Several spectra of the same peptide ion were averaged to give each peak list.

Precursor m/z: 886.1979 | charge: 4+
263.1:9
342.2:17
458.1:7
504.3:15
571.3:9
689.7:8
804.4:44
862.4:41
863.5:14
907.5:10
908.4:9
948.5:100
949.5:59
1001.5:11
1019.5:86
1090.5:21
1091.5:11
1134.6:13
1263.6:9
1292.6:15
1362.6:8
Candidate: GILYVDEVN(+0.98)LLDDHLVDVLLDSAASGWNTVER (uncertain, 50%); or GILYVDEVNLLDDHLVDVLLDSAASGWN(+0.98)TVER (outside chance, 5%); or something unlisted (uncertain, 45%)
Same sequence; the site is what is uncertain.
Fragment matches, assuming the first:
| m/z | ion |
|---|---|
| 504.3 | y4 |
| 804.4 | y6 |
| 907.5 | y17-H2O++ |
| 948.5 | y8 |
| 949.5 | y8 M+1 |
| 1001.5 | y9-H2O |
| 1019.5 | y9 |
| 1090.5 | y10 |
| 1091.5 | y10 M+1 |
| 1292.6 | y12 |

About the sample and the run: Species sampled: Zea mays. Fragmentation by HCD. MS2 resolution: low (0.5 m/z tolerance).